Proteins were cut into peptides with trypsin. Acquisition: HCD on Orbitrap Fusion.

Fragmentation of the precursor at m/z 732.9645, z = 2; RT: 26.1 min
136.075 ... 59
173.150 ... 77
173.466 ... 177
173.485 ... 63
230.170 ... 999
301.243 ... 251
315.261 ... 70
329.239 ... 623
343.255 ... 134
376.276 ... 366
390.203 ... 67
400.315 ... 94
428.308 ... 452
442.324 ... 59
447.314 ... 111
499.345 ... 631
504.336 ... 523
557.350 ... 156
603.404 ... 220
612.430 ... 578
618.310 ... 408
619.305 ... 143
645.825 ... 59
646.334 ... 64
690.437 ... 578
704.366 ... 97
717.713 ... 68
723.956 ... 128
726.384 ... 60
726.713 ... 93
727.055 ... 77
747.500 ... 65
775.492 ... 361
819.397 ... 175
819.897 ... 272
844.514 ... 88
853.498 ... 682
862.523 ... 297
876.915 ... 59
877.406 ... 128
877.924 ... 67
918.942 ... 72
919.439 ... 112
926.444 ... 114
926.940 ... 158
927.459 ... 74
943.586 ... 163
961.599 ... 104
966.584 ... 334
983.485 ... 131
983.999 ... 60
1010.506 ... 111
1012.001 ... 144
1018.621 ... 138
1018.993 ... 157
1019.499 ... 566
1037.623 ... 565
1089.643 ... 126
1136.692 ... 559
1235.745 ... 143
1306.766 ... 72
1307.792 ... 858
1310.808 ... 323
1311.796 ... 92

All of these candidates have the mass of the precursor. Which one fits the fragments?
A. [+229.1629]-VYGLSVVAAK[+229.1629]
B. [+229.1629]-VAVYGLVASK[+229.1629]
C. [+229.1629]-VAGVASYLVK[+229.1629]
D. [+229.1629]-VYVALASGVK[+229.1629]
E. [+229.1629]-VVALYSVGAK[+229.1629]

E. The counts of b and y ions that match are 6 for A, 6 for B, 4 for C, 6 for D and 18 for E.

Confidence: 0.99
Labelled peaks: 136.075 immonium Y | 230.170 cleaved tag | 301.243 a(1)+ | 329.239 b(1)+ | 376.276 y(1)+ | 400.315 a(2)+ | 428.308 b(2)+ | 447.314 y(2)+ | 499.345 b(3)+ | 504.336 y(3)+ | 603.404 y(4)+ | 612.430 b(4)+ | 690.437 y(5)+ | 723.956 prec-H2O++ | 747.500 a(5)+ | 775.492 b(5)+ | 844.514 b(6)-H2O+ | 853.498 y(6)+ | 862.523 b(6)+ | 943.586 b(7)-H2O+ | 961.599 b(7)+ | 966.584 y(7)+ | 1018.621 b(8)+ | 1037.623 y(8)+ | 1089.643 b(9)+ | 1136.692 y(9)+